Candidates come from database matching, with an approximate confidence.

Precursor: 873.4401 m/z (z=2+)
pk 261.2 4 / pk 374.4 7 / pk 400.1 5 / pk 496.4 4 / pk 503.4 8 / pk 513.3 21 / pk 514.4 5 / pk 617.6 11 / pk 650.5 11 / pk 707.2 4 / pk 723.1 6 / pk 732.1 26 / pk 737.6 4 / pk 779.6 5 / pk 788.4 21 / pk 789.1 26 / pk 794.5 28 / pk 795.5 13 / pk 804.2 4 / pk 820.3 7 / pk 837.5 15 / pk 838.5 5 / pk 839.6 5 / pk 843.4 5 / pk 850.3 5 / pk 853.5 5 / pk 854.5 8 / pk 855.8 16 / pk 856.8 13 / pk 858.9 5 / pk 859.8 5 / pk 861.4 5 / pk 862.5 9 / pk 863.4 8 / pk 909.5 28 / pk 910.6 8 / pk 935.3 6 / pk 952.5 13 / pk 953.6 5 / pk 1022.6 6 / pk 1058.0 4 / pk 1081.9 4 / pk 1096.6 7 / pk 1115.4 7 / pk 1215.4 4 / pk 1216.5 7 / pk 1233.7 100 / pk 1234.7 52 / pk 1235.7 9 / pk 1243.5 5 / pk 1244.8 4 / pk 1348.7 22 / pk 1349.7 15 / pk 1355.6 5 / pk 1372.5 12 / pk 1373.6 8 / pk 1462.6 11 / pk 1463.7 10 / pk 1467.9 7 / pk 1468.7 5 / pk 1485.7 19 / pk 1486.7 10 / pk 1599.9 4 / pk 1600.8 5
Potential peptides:
1. GLINDPDLDGSFQINK [95%]
Modifications: none
Chemical formula: C76H120N20O27
Calculated mass: 1744.8632 Da
Precursor error: +1.4 ppm
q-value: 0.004
Neutral mass: 1744.866 Da
Fragment annotation: y2 +NK 261.2; y3 +I 374.4; y11 1233.7; y11²⁺ 617.6; y12 +D 1348.7; y13 +N 1462.6; y13²⁺ 732.1; y14²⁺ +I 788.4; b5 513.3; b8 +PDL 838.5; b13 1372.5; b14 +I 1485.7; b7-H2O 707.2; b13-NH3 1355.6; b5+i 514.4; y11+i 1234.7; y12+i 1349.7; b13+i 1373.6; y13+i 1463.7; b14+i 1486.7

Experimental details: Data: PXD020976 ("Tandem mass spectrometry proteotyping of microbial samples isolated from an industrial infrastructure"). Proteins were digested with trypsin. Spectra from LTQ Orbitrap. Low-resolution MS/MS; allow 0.5 m/z on fragment masses.